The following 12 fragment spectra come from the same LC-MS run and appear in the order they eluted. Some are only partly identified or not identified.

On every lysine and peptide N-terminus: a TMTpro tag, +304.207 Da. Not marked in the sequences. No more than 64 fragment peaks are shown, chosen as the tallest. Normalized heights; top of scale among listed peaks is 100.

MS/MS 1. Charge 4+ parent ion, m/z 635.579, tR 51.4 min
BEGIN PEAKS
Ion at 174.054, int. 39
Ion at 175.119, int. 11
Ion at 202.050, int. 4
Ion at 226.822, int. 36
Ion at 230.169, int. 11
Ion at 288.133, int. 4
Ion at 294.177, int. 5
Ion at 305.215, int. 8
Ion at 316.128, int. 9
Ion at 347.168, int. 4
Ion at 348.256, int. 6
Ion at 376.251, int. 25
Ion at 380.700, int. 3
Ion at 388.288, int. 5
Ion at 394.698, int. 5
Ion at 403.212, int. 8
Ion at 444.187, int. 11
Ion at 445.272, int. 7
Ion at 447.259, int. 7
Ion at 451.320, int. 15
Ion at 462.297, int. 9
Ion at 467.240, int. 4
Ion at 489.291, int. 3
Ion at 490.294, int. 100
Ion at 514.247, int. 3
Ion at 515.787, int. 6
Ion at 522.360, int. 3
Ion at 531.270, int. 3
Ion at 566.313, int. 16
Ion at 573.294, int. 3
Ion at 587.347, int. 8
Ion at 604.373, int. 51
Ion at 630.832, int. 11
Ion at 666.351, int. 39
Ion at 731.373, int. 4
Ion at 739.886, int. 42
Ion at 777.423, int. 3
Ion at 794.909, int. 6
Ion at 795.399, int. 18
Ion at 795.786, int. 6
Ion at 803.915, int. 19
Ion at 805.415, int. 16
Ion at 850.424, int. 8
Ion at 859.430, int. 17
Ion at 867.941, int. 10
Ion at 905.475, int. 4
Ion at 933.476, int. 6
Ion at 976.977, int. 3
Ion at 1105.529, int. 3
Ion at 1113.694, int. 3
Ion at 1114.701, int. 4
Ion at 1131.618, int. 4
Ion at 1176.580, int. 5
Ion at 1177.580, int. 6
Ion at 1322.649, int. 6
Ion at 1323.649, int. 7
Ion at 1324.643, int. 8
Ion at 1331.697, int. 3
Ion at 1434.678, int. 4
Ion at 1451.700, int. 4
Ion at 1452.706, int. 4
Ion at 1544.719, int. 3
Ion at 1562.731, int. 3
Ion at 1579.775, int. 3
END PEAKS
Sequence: ANPW[Dioxidation]QQFAETHNKGDR, 0.90
Modified residues: dioxidation on W4
Molecular formula: C98[13C]14H169N29[15N]4O34
Precursor neutral mass: 2538.287 Da
Interpreted peaks: 175.12 y1, 288.13 PW[Dioxidation]-CO internal, 305.22 whole tag, 316.13 PW[Dioxidation] internal, 347.17 y3, 348.26 a1, 376.25 b1, 444.19 PW[Dioxidation]Q internal, 447.26 y5 2+, 462.30 a2, 490.29 b2, 515.79 y6 2+, 566.31 y7 2+, 587.35 b3, 604.37 NKG internal, 630.83 y8 2+, 666.35 y9 2+, 731.37 y10-NH3 2+, 739.89 y10 2+, 777.42 a4, 794.91 y11-H2O 2+, 795.40 y11-NH3 2+, 803.92 y11 2+, 805.42 b4, 859.43 y12-NH3 2+, 867.94 y12 2+, 905.48 a5, 933.48 b5, 976.98 y13 2+, 1131.62 y7, 1331.70 y9

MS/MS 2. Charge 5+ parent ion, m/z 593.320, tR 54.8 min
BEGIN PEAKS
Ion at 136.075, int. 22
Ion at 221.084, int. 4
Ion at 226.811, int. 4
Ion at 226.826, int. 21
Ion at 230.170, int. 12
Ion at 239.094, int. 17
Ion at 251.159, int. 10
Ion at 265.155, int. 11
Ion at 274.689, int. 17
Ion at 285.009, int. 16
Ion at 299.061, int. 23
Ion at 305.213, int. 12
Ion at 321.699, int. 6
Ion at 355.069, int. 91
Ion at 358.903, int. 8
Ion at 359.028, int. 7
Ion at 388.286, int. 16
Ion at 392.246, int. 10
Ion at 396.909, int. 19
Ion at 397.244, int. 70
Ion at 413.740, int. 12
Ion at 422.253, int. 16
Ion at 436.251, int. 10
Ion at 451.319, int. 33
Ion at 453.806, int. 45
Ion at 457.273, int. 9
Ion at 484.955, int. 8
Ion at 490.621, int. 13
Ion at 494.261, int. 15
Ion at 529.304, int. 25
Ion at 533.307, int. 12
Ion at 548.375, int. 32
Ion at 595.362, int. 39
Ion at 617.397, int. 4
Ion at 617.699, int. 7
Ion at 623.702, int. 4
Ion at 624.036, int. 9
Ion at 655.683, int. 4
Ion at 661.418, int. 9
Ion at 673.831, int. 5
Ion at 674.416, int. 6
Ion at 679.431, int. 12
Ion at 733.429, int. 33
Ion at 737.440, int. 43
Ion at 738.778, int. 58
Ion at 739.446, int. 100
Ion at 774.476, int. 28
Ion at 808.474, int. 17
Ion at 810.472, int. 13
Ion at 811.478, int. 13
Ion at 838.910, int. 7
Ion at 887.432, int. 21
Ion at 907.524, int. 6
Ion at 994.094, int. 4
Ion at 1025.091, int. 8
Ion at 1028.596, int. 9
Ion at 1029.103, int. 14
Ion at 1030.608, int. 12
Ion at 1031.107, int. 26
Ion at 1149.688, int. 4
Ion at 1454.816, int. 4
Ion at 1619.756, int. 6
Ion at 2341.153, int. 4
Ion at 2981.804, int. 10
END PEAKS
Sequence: SHLKDPTTQYYTGEYPK + a sodium ion in place of a proton (+21.982 Da) (site open), 0.90
Precursor neutral mass: 2961.564 Da
Interpreted peaks: 136.08 imm Y, 265.16 b2 2+, 274.69 y2 2+, 305.21 whole tag, 321.70 b3 2+, 358.90 b4 3+, 392.25 b1, 397.24 b5 3+, 451.32 y1, 529.30 b2, 548.38 y2, 595.36 b5 2+, 661.42 LKD internal, 673.83 y8 2+, 838.91 y11 2+, 887.43 y12 2+

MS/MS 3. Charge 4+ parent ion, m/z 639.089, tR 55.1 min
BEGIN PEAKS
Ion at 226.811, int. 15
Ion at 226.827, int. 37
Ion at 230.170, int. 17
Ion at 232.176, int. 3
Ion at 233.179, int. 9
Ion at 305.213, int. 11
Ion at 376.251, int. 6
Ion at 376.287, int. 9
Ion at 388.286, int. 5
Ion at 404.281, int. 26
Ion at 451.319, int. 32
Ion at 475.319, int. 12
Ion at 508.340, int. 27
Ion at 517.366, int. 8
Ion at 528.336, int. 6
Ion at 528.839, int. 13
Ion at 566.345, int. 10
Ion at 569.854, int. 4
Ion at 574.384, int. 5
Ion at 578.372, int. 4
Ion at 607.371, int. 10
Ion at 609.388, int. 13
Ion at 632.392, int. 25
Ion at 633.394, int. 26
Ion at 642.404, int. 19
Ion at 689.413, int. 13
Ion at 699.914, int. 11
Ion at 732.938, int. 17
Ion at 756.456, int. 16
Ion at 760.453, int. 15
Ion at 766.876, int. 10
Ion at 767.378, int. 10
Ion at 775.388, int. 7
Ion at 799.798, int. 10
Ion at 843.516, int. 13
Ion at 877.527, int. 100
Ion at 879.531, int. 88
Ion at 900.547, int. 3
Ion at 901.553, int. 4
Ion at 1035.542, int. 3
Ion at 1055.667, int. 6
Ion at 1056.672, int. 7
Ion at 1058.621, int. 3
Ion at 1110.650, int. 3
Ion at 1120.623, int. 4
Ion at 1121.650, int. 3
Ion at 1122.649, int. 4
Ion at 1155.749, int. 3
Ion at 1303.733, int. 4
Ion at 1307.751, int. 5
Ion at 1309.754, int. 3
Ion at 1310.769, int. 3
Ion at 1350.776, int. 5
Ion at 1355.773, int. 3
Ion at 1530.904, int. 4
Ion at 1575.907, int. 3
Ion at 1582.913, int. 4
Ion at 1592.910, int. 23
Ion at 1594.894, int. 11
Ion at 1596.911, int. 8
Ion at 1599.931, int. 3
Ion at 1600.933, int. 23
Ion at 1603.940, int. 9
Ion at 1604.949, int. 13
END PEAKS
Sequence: AVVDAGW[Dioxidation]VGHGM[Oxidation]QVGQTGK, 0.85
Modified residues: dioxidation on W7 and oxidation on M12
Molecular formula: C98[13C]14H179N27[15N]4O34S
Protein match: Electron transfer flavoprotein subunit alpha (etfA, Q6MRQ3)
Precursor neutral mass: 2552.327 Da
Interpreted peaks: 305.21 whole tag, 376.25 b1, 451.32 y1, 475.32 b2, 508.34 y2, 574.38 b3, 609.39 y3, 689.41 b4, 760.45 b5, 766.88 b12 2+, 767.38 b12 2+ isotope, 1035.54 b7

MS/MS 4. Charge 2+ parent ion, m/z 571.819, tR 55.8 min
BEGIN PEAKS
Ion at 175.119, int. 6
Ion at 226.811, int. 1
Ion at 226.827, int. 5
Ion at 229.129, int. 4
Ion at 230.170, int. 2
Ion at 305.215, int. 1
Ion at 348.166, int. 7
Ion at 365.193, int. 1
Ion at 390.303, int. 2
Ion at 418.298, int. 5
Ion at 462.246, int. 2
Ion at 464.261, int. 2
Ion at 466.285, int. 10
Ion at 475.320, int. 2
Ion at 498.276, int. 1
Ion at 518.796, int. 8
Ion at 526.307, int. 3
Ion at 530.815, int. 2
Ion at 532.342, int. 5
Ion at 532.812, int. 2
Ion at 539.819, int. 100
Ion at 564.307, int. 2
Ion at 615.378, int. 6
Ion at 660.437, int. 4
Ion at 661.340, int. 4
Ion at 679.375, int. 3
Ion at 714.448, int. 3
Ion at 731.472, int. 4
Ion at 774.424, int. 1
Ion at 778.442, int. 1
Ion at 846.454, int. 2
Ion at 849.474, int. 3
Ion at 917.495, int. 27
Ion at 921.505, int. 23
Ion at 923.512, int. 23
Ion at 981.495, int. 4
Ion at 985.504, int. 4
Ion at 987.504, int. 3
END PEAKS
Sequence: LGGM[Oxidation]VW[Trp->Kynurenin]R, 0.40
Precursor neutral mass: 1141.623 Da
Interpreted peaks: 175.12 y1, 305.22 whole tag, 348.17 y2-NH3, 365.19 y2, 390.30 a1, 418.30 b1, 464.26 y3, 475.32 b2, 532.34 b3, 539.82 precursor-CH4SO 2+, 615.38 b4-CH4SO, 661.34 y6-CH4SO, 679.38 b4, 714.45 b5-CH4SO, 778.44 b5

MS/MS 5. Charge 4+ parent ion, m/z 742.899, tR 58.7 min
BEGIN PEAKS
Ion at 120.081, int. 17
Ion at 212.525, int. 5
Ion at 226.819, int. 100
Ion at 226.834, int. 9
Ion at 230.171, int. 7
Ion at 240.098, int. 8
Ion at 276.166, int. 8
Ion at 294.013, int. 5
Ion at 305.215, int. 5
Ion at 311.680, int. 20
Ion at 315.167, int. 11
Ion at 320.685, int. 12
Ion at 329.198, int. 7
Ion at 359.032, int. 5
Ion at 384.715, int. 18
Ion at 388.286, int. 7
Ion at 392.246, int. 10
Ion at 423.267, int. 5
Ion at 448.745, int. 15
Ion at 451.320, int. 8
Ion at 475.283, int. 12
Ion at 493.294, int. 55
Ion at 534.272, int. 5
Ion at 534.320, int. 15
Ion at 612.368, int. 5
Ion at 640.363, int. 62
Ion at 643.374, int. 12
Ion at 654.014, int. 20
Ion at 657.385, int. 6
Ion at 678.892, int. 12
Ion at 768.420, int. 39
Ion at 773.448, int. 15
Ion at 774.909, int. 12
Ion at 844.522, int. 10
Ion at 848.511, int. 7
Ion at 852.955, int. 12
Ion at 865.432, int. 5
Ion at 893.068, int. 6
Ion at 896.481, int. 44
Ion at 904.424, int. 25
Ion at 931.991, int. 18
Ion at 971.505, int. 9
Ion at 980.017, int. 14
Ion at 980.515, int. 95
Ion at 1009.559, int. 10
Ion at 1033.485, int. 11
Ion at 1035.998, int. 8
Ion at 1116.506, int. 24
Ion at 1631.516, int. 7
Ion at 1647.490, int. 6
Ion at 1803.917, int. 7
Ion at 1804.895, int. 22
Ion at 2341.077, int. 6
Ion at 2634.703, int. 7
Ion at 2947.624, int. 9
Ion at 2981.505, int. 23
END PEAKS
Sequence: STFQQLPGTGVKPDQ[Deamidated]FHSQTR, 0.50 or STFQQLPGTGVKPDQFHSQ[Deamidated]TR, 0.45
Positional isomers that this scan does not fully resolve.
Precursor neutral mass: 2967.567 Da
Interpreted peaks (first sequence): 120.08 imm F, 276.17 y2, 305.22 whole tag, 315.17 GTGV internal, 392.25 b1, 475.28 b2-H2O, 493.29 b2, 612.37 a3, 640.36 b3, 654.01 y15 3+, 768.42 b4, 774.91 y10 2+, 844.52 PGTGVK internal, 852.96 y12 2+, 896.48 b5, 904.42 y7, 931.99 y14 2+, 971.51 y15-H2O 2+, 980.52 y15 2+, 1009.56 b6, 1116.51 y9

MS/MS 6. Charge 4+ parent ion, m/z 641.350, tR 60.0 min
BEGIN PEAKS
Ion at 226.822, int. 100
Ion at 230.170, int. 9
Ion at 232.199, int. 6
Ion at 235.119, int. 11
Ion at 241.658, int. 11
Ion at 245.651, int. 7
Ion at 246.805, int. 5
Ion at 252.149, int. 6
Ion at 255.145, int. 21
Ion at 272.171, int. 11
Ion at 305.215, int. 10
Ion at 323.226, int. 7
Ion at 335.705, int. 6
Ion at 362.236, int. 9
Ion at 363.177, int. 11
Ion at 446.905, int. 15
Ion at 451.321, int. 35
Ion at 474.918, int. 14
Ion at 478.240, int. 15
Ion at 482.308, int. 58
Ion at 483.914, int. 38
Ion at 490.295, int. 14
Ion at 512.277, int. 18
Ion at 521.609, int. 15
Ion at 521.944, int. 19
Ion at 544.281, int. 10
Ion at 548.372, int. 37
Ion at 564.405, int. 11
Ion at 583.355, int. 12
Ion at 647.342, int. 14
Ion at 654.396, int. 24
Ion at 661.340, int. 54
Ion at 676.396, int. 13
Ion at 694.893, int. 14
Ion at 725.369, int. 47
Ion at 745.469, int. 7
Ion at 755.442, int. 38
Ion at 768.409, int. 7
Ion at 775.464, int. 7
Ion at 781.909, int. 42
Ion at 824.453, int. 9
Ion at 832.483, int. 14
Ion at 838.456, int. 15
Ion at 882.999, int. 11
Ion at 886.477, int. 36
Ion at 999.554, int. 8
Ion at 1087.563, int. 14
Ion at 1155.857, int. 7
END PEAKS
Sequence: GQQQGFHPHQLIMTATPIPR with an M+1 precursor, 0.99
Modified residues: only the fixed ones
Molecular formula: C108[13C]7H182N32[15N]2O30S
Precursor neutral mass: 2561.371 Da (M+1 peak)
Interpreted peaks: 235.12 HP internal, 241.66 y4 2+, 255.15 y2-NH3, 272.17 y2, 305.22 whole tag, 362.24 b1, 363.18 PHQ internal, 482.31 y4, 483.91 b10 3+, 490.30 b2, 521.61 b11 3+, 521.94 b11 3+ isotope, 544.28 b7 2+, 583.36 y5, 654.40 y6, 661.34 b9 2+, 725.37 b10 2+, 755.44 y7, 781.91 b11 2+, 838.46 b12 2+, 886.48 y8, 999.55 y9, 1087.56 b7

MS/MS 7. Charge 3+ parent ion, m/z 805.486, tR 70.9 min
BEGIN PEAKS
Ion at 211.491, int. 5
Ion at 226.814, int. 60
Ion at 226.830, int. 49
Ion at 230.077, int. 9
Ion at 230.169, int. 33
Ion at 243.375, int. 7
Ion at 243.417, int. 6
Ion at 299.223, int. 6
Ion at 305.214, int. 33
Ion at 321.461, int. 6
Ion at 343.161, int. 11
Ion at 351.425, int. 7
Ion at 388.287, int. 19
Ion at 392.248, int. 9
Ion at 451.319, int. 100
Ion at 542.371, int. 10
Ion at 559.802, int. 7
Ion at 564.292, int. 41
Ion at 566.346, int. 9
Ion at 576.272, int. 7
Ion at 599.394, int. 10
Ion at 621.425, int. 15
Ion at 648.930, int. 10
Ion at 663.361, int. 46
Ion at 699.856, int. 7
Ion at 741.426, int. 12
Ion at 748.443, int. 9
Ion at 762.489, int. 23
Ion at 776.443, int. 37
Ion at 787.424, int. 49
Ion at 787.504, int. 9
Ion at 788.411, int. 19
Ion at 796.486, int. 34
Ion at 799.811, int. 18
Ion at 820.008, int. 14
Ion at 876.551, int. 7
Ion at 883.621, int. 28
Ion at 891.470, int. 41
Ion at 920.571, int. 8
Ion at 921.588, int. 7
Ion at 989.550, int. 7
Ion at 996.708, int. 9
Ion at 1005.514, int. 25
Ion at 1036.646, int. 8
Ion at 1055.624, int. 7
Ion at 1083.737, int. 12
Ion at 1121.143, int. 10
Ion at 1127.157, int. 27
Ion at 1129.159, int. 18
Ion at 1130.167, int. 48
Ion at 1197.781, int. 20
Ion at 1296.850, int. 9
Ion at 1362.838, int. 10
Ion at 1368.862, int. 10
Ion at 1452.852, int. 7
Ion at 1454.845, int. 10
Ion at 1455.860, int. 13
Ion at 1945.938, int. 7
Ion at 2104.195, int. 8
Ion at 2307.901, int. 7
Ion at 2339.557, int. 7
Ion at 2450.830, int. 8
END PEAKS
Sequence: SGDVLN[Deamidated]NIVNSIKK, 0.99
Modified residues: deamidation on N6
Molecular formula: C88[13C]21H187N21[15N]6O32
Protein match: Chemotaxis protein (Bd0663, Q6MQ24)
Precursor neutral mass: 2413.436 Da
Interpreted peaks: 230.08 N[Deamidated]N internal, 305.21 whole tag, 343.16 LN[Deamidated]N internal, 392.25 b1, 451.32 y1, 542.37 y4 2+, 564.29 b3, 599.39 y5 2+, 648.93 y6 2+, 663.36 b4, 762.49 y8 2+, 776.44 b5, 799.81 precursor-NH3 3+, 820.01 y9 2+, 876.55 y10 2+, 883.62 y2, 891.47 b6, 996.71 y3, 1005.51 b7, 1083.74 y4, 1197.78 y5, 1296.85 y6

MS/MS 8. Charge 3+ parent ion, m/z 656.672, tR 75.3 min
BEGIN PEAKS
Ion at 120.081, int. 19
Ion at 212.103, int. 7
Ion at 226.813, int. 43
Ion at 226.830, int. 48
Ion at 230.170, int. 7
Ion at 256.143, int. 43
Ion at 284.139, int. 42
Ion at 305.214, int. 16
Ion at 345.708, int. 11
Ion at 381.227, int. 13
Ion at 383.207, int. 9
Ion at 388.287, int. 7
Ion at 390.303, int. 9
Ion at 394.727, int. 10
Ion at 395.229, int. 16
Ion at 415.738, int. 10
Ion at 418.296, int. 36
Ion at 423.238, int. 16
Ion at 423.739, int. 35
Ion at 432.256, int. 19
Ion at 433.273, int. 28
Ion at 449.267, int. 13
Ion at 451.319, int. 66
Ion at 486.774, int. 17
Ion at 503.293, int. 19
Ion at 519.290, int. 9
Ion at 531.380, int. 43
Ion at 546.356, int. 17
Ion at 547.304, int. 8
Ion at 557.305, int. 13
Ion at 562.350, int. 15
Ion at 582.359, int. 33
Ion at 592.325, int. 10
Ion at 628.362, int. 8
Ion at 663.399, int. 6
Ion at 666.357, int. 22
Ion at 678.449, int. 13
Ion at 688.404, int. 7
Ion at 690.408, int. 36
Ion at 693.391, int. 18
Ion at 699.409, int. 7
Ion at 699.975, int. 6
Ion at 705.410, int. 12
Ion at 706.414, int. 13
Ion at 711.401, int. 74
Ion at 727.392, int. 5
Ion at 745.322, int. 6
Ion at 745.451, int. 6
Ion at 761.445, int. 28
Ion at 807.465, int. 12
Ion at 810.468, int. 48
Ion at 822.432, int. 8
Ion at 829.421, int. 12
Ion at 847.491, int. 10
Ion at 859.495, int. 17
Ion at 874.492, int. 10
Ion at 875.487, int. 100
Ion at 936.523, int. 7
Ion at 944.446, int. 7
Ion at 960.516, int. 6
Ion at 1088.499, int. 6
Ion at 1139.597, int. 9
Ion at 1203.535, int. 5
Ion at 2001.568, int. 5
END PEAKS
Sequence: IIFSN[Deamidated]GSDYYAGTVR, 0.90
Modified residues: deamidation on N5
Molecular formula: C83[13C]7H135N19[15N]2O28
Protein match: Bdellovibrio beta-sandwich domain-containing protein (Bd1045, Q6MP23)
Precursor neutral mass: 1966.994 Da
Interpreted peaks: 120.08 imm F, 305.21 whole tag, 390.30 a1, 418.30 b1, 432.26 y4, 503.29 y5, 531.38 b2, 666.36 y6, 678.45 b3, 829.42 y7, 944.45 y8, 1088.50 y10, 1139.60 b8, 1203.54 y11

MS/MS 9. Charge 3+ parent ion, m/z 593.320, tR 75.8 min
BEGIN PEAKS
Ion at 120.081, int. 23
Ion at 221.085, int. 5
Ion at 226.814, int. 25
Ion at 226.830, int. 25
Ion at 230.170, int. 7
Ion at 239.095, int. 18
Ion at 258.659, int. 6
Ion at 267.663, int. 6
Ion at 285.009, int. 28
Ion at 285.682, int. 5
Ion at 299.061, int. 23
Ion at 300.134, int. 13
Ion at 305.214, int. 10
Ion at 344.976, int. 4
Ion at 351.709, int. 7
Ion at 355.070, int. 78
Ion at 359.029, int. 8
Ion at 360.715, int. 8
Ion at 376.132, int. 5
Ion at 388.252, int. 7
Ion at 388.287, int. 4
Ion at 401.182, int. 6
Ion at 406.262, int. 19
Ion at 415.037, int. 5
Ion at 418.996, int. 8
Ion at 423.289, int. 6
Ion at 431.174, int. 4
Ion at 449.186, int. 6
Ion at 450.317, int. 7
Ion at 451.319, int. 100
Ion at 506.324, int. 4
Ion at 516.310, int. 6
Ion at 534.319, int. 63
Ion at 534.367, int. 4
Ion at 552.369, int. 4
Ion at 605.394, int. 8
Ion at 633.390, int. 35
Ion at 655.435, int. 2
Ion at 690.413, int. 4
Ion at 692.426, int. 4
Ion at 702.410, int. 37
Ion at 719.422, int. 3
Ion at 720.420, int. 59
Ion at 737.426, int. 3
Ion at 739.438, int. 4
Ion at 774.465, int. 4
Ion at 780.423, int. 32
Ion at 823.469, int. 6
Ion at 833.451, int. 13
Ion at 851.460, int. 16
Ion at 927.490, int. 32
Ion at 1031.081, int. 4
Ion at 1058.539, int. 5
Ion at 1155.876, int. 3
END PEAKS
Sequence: TQVSMFD[Dehydrated]MTK, 0.85
Modified residues: dehydration on D7
Molecular formula: C66[13C]14H130N14[15N]4O22S2
Protein match: DM2 domain-containing protein (Bd1337, Q6MNC2)
Precursor neutral mass: 1776.938 Da
Interpreted peaks: 120.08 imm F, 305.21 whole tag, 376.13 MFD[Dehydrated] internal, 406.26 b1, 451.32 y1, 506.32 a2, 516.31 b2-H2O, 534.32 b2, 552.37 y2, 605.39 a3, 633.39 b3, 692.43 a4, 702.41 b4-H2O, 720.42 b4, 780.42 y4, 823.47 a5, 833.45 b5-H2O, 851.46 b5, 927.49 y5, 1058.54 y6

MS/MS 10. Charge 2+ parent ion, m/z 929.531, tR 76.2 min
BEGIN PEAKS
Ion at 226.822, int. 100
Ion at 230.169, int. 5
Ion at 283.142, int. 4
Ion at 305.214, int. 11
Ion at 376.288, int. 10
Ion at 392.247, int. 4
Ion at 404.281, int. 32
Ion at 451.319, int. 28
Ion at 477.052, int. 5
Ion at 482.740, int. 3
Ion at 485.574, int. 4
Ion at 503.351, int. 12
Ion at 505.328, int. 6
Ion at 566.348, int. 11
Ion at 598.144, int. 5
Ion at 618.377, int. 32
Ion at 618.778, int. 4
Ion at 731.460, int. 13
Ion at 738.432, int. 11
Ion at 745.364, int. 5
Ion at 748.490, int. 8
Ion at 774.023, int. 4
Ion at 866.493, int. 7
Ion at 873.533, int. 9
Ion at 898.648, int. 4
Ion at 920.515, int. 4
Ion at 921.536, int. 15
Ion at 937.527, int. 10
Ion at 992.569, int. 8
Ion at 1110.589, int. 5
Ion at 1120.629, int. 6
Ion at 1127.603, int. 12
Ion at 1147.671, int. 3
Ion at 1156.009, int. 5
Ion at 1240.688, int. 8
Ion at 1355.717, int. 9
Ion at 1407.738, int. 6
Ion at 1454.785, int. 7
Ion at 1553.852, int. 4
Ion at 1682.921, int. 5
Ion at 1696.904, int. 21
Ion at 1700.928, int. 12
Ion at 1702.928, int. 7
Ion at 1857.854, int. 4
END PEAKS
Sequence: VVDIW[Trp->Kynurenin]AQTADK, 0.90
Modified residues: oxidation to kynurenine on W5
Molecular formula: C71[13C]14H138N16[15N]4O25
Protein match: DNA-directed RNA polymerase subunit beta' (rpoC, Q6MJ10)
Precursor neutral mass: 1857.047 Da
Interpreted peaks: 305.21 whole tag, 376.29 a1, 404.28 b1, 451.32 y1, 503.35 b2, 566.35 y2, 618.38 b3, 731.46 b4, 738.43 y4, 866.49 y5, 920.52 precursor-H2O 2+, 921.54 b5, 937.53 y6, 992.57 b6, 1110.59 y7-NH3, 1120.63 b7, 1127.60 y7, 1240.69 y8, 1355.72 y9, 1407.74 b10, 1454.79 y10

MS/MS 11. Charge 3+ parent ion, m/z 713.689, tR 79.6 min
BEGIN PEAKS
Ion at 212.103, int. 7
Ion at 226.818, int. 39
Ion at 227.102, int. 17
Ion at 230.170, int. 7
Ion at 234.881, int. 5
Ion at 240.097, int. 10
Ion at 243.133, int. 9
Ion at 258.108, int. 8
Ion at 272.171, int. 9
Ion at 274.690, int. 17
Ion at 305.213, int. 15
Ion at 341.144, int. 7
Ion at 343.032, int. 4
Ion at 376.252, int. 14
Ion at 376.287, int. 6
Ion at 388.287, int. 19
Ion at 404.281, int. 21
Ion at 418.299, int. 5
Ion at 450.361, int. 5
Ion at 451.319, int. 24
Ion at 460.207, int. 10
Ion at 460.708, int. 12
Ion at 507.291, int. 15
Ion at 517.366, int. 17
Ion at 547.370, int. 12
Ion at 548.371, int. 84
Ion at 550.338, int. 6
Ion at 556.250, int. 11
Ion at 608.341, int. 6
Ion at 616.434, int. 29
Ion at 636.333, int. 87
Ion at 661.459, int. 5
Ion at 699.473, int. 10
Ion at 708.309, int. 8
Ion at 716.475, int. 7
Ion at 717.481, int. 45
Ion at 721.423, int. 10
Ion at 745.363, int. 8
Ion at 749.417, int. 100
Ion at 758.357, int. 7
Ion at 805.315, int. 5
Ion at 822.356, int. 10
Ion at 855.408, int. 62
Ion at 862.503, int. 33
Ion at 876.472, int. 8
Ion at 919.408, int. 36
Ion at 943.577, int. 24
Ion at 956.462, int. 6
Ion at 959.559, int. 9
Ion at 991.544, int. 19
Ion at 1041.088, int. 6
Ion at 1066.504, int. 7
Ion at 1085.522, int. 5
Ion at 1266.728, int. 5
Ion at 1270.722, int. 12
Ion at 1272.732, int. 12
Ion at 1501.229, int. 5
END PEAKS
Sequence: AMELLEQTPNAW[Dioxidation]M[Oxidation]PR, 0.85
Modified residues: dioxidation on W12 and oxidation on M13
Molecular formula: C86[13C]7H148N22[15N]2O29S2
Protein match: cysteine synthase (Bd1710, Q6MMC6)
Precursor neutral mass: 2138.045 Da
Interpreted peaks: 272.17 y2, 305.21 whole tag, 376.25 b1, 460.21 y7 2+, 507.29 b2, 608.34 a3, 636.33 b3, 708.31 y5, 721.42 a4, 749.42 b4, 758.36 y6-CH4SO, 822.36 y6, 855.41 y7-CH4SO, 862.50 b5, 919.41 y7, 956.46 y8-CH4SO, 991.54 b6

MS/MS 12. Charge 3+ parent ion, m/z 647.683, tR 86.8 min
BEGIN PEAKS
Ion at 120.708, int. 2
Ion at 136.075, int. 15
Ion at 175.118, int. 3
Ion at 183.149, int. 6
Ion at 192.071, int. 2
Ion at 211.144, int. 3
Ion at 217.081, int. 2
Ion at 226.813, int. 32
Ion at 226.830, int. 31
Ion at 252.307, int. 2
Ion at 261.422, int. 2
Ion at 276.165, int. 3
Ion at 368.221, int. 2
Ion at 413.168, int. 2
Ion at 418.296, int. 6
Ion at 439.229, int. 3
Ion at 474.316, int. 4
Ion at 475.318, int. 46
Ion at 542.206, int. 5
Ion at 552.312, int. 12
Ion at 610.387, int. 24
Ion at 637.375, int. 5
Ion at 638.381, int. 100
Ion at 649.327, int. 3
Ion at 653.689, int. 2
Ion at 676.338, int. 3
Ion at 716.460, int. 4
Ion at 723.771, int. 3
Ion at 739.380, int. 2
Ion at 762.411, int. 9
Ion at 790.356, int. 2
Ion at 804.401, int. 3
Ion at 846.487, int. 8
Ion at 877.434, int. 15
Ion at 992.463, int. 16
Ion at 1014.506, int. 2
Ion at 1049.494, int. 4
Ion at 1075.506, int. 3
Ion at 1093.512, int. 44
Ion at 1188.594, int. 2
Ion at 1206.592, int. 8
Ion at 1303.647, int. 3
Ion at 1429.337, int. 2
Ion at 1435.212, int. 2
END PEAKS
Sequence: LGYPITDDLD[Dehydrated]IYTR, 0.90
Modified residues: dehydration on D10
Molecular formula: C83[13C]7H138N18[15N]2O27
Precursor neutral mass: 1940.027 Da
Interpreted peaks: 136.08 imm Y, 175.12 y1, 183.15 PI-CO internal, 211.14 PI internal, 217.08 TD internal, 276.17 y2, 418.30 b1, 439.23 y3, 475.32 b2, 552.31 y4, 610.39 a3, 638.38 b3, 649.33 y5, 762.41 y6, 877.43 y7, 992.46 y8, 1075.51 y9-H2O, 1093.51 y9, 1188.59 y10-H2O, 1206.59 y10, 1303.65 y11

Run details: Protease used: trypsin. The instrument was Orbitrap Fusion Lumos.